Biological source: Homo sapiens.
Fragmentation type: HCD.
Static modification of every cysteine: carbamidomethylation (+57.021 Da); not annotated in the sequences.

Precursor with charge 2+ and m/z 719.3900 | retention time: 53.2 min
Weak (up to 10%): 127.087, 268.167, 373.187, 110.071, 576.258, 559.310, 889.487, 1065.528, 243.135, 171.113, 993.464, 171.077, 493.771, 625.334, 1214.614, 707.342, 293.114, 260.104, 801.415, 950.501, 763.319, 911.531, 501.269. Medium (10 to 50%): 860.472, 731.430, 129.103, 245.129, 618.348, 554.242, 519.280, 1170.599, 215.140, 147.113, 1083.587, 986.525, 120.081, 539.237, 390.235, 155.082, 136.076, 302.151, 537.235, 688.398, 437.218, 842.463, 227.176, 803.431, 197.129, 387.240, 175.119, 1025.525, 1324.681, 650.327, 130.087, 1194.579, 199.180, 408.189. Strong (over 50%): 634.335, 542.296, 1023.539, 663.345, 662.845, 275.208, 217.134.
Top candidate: IGPFYEIVEDKK
Confidence: confident, 99%
Elemental formula: C68H104N14O20
Intensity explained: 68%
Backbone bonds with an ion: 11 of 11
From protein: Acyl-CoA-binding domain-containing protein 5 (ACBD5, Q5T8D3)
Residues: 141-152
Species: Homo sapiens
Precursor neutral mass: 1436.765 Da
Explained peaks:
120.081 → imm. F
127.087 → internal GP-CO
129.103 → y1-H2O
130.087 → y1-NH3
136.076 → imm. Y
147.113 → y1
155.082 → internal GP
171.113 → b2
215.140 → internal EI-CO
217.134 → internal PF-CO
243.135 → internal EI
245.129 → internal PF
268.167 → b3
275.208 → y2
293.114 → internal YE
302.151 → internal GPF
390.235 → y3
501.269 → y4-H2O
519.280 → y4
537.235 → internal PFYE
618.348 → y5
625.334 → y10-H2O(2+)
634.335 → y10(2+)
662.845 → y11(2+)
663.345 → y11(2+) 13C
707.342 → b6
731.430 → y6
842.463 → y7-H2O
860.472 → y7
1023.539 → y8
1170.599 → y9
1324.681 → y11